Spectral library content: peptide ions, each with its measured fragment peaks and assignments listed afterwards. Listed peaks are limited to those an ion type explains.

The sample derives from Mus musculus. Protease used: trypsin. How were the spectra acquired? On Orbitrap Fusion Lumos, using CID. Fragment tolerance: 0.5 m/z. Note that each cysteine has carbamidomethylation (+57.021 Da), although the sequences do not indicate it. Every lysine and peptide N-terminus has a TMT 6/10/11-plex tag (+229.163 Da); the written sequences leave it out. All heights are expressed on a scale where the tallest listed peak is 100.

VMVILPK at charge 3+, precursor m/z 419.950
237.4; 57 [y2²⁺]
294.1; 17 [y3²⁺]
337.0; 16 [b4²⁺]
376.5; 11 [y1]
384.4; 2 [b5-H2O²⁺]
393.5; 78 [b5²⁺]
441.8; 2 [b6²⁺]
473.4; 100 [y2]
474.4; 9 [y2 iso1]
559.3; 5 [b3]
586.4; 3 [y3]
672.4; 48 [b4]
673.5; 5 [b4 iso1]
785.6; 30 [b5]
Estimated probability: 90%

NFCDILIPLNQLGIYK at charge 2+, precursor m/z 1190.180
376.3; 2 [y1]
491.3; 1 [b2]
539.3; 6 [y2]
652.4; 2 [y3]
709.4; 6 [y4]
766.3; 23 [b4]
822.4; 3 [y5]
879.3; 12 [b5]
950.5; 2 [y6]
992.5; 38 [b6]
1064.5; 4 [y7]
1077.5; 3 [a7]
1088.6; 2 [b7-NH3]
1105.7; 78 [b7]
1257.7; 4 [y9-NH3]
1274.9; 100 [y9]
1315.8; 2 [b9]
1388.1; 14 [y10]
1429.8; 1 [b10]
1501.2; 9 [y11]
1614.1; 12 [y12]
1615.1; 2 [y12 iso1]
1670.9; 3 [b12]
1841.0; 4 [b14]
Estimated probability: 99%

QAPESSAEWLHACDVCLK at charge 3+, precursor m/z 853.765
358.2; 15 [b1]
376.3; 22 [y1]
429.4; 18 [b2]
489.3; 15 [y2]
608.4; 24 [b9²⁺]
616.6; 92 [y8²⁺]
649.4; 42 [y3]
650.4; 15 [y3 iso1]
655.5; 16 [b4]
673.1; 18 [y9²⁺]
733.6; 100 [b11²⁺]
748.4; 47 [y4]
749.5; 18 [y4 iso1]
766.2; 27 [y10²⁺]
769.2; 91 [b12²⁺]
863.4; 20 [y5]
906.8; 97 [b14²⁺]
953.2; 13 [y14²⁺]
956.3; 33 [b15²⁺]
1023.4; 81 [y6]
1024.5; 45 [y6 iso1]
1029.4; 70 [b8]
1030.5; 46 [b8 iso1]
1066.5; 46 [y16²⁺]
1092.6; 20 [b17²⁺ or y17-H2O²⁺]
1094.5; 87 [y7]
1215.5; 16 [b9]
1231.6; 36 [y8]
1328.6; 49 [b10]
Estimated probability: 99%

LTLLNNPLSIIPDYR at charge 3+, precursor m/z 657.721
338.2; 23 [y2]
450.0; 20 [b6²⁺]
498.5; 49 [b7²⁺]
537.5; 20 [y9²⁺]
550.2; 93 [y4]
551.2; 38 [y4 iso1]
555.1; 45 [b8²⁺]
557.3; 4 [b3]
589.6; 63 [b9-H2O²⁺]
594.6; 6 [y10²⁺]
598.7; 33 [b9²⁺]
645.3; 6 [y5-H2O]
645.9; 100 [b10-H2O²⁺]
663.3; 10 [y5]
670.3; 5 [b4]
702.8; 11 [b11-H2O²⁺ or b11-NH3²⁺]
711.7; 98 [b11²⁺]
776.3; 21 [y6]
777.3; 11 [y6 iso1]
784.5; 6 [b5]
863.3; 29 [y7]
864.5; 19 [y7 iso1]
898.5; 23 [b6]
899.5; 16 [b6 iso1]
1178.6; 8 [b9-NH3]
Estimated probability: 99%